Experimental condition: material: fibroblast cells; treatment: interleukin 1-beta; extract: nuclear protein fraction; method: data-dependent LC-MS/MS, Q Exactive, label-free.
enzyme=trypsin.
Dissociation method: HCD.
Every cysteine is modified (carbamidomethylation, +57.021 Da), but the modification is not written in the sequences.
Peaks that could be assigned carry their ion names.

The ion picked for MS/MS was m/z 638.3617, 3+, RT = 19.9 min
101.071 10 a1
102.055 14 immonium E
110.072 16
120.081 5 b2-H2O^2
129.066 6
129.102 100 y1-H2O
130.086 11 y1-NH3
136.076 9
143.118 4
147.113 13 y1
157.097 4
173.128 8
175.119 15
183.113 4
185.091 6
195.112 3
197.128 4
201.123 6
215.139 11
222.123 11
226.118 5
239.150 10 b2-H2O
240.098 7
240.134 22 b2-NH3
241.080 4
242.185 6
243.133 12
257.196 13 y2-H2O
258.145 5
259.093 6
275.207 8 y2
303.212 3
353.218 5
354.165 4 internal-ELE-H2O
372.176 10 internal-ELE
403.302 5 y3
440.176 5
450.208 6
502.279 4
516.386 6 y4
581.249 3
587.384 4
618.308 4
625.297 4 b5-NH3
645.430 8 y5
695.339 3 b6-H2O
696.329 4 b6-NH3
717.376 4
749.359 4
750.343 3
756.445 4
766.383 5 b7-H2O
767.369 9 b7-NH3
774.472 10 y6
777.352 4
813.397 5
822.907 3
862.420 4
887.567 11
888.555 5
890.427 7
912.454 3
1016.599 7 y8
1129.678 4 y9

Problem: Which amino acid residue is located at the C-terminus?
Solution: Lysine, symbol K.

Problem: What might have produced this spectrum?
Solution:
  QKQQEAALELEELKKK - 99%

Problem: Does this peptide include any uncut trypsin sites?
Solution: Yes, 3; the enzyme did not cut after K2, K14 and K15.